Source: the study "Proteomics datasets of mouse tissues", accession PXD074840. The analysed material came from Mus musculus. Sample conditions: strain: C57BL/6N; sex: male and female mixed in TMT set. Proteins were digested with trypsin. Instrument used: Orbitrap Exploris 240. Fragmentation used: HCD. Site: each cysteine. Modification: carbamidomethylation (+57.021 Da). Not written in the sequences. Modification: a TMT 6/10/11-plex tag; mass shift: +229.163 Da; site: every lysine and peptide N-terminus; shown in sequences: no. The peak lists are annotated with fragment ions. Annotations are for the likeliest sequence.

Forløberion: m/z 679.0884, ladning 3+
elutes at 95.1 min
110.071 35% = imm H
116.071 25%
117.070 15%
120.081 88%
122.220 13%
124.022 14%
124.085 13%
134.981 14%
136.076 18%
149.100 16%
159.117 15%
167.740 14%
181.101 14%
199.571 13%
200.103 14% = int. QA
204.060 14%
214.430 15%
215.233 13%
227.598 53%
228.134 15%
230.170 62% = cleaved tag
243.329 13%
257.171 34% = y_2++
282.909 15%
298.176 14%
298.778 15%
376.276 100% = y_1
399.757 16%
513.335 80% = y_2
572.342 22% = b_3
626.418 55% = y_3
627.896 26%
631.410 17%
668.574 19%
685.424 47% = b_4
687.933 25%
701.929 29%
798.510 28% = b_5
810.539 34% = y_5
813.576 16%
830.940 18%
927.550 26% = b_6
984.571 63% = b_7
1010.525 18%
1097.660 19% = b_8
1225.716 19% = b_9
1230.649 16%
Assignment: WVGILEGLQAILHK
Confidence in the match: 0.99
Matched intensity: 50%; Bonds covered: 10 of 13; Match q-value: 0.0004; Protein match: Serine/threonine-protein kinase MRCK beta (Cdc42bpb, Q7TT50); Neutral mass: 2034.243 Da; Order not fixed by the main ion series: W1-G3, A10-I11